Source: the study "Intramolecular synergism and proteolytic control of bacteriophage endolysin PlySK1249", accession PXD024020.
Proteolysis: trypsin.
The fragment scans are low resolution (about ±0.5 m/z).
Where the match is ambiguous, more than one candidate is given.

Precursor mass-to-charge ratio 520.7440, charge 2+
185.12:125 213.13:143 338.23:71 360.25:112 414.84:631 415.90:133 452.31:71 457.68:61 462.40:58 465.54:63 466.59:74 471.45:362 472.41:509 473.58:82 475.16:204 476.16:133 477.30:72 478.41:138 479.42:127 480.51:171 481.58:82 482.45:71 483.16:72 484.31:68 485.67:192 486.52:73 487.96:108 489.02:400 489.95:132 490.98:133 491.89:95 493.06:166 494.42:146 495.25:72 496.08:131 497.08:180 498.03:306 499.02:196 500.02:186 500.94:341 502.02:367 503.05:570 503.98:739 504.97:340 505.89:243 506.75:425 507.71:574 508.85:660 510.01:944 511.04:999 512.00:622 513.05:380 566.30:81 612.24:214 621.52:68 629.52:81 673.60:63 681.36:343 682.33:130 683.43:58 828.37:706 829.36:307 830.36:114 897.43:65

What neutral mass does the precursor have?
1039.473 Da, i.e. (m/z − 1.00728) × 2.

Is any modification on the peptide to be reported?
Yes. To be listed: oxidation on M3.

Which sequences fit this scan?
VLM[+15.9949]DNNYR
How sure: 99%
Alternatives: -

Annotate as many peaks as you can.
185.12	a2
213.13	b2
338.23	y2
360.25	b3
414.84	y6^2
452.31	y3
462.40	y7-H2O^2
471.45	y7^2
475.16	b4
566.30	y4
681.36	y5
682.33	y5 isotope
828.37	y6
829.36	y6 isotope

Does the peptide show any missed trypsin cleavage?
The peptide contains none.

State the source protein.
Surface protein (C4618_05725, A0A0H1VXH6, Streptococcus agalactiae), residues 90 to 97; number of other genes with the same peptide: 4.

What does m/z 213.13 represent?
m/z 213.13 represents b2, namely the first 2 residues (VL), charge 1+.

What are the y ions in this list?
y2, y3, y4, y5, y6 and y7.